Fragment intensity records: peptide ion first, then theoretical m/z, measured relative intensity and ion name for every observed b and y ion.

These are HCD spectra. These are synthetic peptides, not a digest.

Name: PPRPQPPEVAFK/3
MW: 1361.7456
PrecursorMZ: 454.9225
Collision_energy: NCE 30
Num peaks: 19
147.113 38 y1
183.113 2 y3^2
195.113 2 b2
288.666 10 b5^2
294.181 15 y2
337.193 9 b6^2
351.214 2 b3
365.218 7 y3
394.221 7 y7^2
450.240 18 b8^2
464.287 2 y4
499.775 15 b9^2
535.293 14 b10^2
576.325 19 b5
593.329 3 y5
633.354 100 y11^2
690.382 12 y6
787.435 9 y7
899.473 6 b8

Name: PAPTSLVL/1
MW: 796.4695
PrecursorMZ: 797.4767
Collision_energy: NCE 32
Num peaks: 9
169.097 43 b2
231.170 18 y2
266.150 18 b3
367.198 52 b4
454.230 40 b5
567.314 100 b6
629.387 83 y6
666.382 59 b7
700.424 11 y7

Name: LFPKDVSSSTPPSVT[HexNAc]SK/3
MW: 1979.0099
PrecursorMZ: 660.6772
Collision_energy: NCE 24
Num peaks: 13
261.160 33 b2
437.737 1 b8^2
459.743 100 y7^2
510.266 3 y8^2
531.777 2 b10^2
700.403 2 b6
821.425 14 y6
860.436 28 y15^2
874.467 6 b8
918.478 76 y7
961.499 5 b9
1019.526 2 y8
1062.547 22 b10

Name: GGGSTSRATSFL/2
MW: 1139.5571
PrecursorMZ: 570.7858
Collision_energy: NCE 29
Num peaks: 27
115.050 8 b2
132.102 62 y1
172.072 12 b3
259.104 14 b4
279.170 87 y2
337.664 1 b8^2
360.151 3 b5
366.202 11 y3
388.188 4 b9^2
431.704 9 b10^2
441.738 1 y8^2
467.250 6 y4
485.254 3 y9^2
505.239 9 b11^2
513.764 1 y10^2
538.287 2 y5
542.275 1 y11^2
603.284 13 b7
674.322 16 b8
694.388 9 y6
775.369 47 b9
781.420 34 y7
862.401 100 b10
882.468 39 y8
969.500 8 y9
1009.470 67 b11
1026.521 6 y10

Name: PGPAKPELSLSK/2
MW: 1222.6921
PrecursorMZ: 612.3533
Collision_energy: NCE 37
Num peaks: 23
147.113 21 y1
155.081 33 b2
234.145 38 y2
252.134 19 b3
323.171 27 b4
347.229 11 y3
387.224 2 y7^2
434.261 16 y4
451.266 29 b5
535.316 15 y10^2
539.301 2 b11^2
547.345 10 y5
563.827 23 y11^2
676.388 5 y6
677.362 2 b7
773.440 100 y7
790.446 4 b8
877.478 12 b9
901.535 16 y8
972.572 16 y9
990.562 5 b10
1069.625 6 y10
1126.647 10 y11

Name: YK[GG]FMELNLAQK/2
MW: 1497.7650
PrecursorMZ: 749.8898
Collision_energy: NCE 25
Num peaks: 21
147.113 5 y1
275.171 7 y2
346.208 10 y3
406.208 35 b2
459.293 5 y4
520.747 2 b7^2
553.277 15 b3
573.336 8 y5
577.289 2 b8^2
668.358 19 y10^2
684.317 6 b4
686.420 13 y6
813.360 6 b5
815.462 13 y7
926.444 5 b6
946.503 31 y8
1040.487 4 b7
1093.571 100 y9
1153.571 6 b8
1224.608 7 b9
1352.667 5 b10

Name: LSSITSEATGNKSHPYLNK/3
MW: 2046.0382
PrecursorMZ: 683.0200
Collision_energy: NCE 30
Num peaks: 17
147.113 14 y1
201.123 27 b2
261.156 11 y2
288.155 4 b3
374.240 4 y3
579.307 3 y10^2
629.831 4 y11^2
634.356 24 y5
665.349 24 y12^2
729.870 16 y13^2
773.386 59 y14^2
823.910 100 y15^2
880.452 19 y16^2
923.968 68 y17^2
967.484 57 y18^2
1157.606 7 y10
1258.654 6 y11